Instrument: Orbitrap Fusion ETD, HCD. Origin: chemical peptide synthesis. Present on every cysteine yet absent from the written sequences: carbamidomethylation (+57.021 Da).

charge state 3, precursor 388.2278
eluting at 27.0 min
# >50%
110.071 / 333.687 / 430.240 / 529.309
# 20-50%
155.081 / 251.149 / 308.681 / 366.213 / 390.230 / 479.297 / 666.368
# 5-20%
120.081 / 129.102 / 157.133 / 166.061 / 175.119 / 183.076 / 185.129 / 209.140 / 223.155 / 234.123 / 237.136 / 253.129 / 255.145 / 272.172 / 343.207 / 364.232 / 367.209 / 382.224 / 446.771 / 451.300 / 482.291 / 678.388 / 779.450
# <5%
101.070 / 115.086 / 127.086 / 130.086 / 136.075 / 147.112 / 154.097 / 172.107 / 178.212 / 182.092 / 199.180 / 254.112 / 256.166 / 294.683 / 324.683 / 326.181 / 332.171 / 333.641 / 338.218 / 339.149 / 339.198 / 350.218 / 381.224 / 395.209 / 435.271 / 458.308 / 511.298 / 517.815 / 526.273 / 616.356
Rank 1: QAALLHVSAPR [almost certain]
Chemical formula: C51H87N17O14; Precursor error: -0.2 ppm; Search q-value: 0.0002; Precursor neutral mass: 1161.662 Da
Peak labels: 175.119 (y1+), 272.172 (y2+), 343.207 (y3+), 172.107 (y3++), 430.240 (y4+), 529.309 (y5+), 666.368 (y6+), 333.687 (y6++), 779.450 (y7+), 390.230 (y7++), 446.771 (y8++), 482.291 (y9++), 255.145 (y2-NH3+), 326.181 (y3-NH3+), 511.298 (y5-H2O+), 324.683 (y6-H2O++), 381.224 (y7-H2O++), 182.092 (b2-H2O+), 183.076 (b2-NH3+), 253.129 (b3-H2O+), 254.112 (b3-NH3+), 366.213 (b4-H2O+), 479.297 (b5-H2O+), 616.356 (b6-H2O+), 308.681 (b6-H2O++), 101.070 (a1+), 382.224 (precursor-H2O+++), 157.133 (internal AL-CO), 185.129 (internal AL), 209.140 (internal HV-CO), 223.155 (internal LH-CO), 237.136 (internal HV), 251.149 (internal LH), 256.166 (internal AAL), 350.218 (internal LHV), 364.232 (internal LLH), 395.209 (internal HVSA), 435.271 (internal ALLH), 110.071 (immonium H)